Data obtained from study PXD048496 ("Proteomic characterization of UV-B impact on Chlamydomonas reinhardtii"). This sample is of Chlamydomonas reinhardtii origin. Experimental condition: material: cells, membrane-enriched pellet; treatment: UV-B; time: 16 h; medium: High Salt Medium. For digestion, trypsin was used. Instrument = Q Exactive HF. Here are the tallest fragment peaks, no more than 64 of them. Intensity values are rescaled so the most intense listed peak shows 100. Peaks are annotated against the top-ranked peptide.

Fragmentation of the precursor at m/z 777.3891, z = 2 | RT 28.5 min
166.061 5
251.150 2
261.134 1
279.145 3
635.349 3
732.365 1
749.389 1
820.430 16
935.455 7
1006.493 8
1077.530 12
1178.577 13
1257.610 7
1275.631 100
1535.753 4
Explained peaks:
635.35  y5
749.39  y6 +N
820.43  y7 +A
935.46  y8 +D
1006.49  y9 +A
1077.53  y10 +A
1178.58  y11 +T
1275.63  y12 +P
166.06  b1 +[Formyl]-H
279.15  b2 +L
732.37  y6-NH3
1257.61  y12-H2O
261.13  b2-H2O
251.15  a2
Sequences that fit:
1) [Formyl]-HLPTAADANPTVYR	0.90
Modifications: formylation on the N-terminus
Elemental formula: C68H104N20O22
Calculated monoisotopic mass: 1552.7634 Da
Mass error: +0.2 ppm
Bonds covered: 9 of 13
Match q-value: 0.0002
Source protein: 60S ribosomal protein L18a (CHLRE_01g047750v5, A8HN50)
Residues: 18-31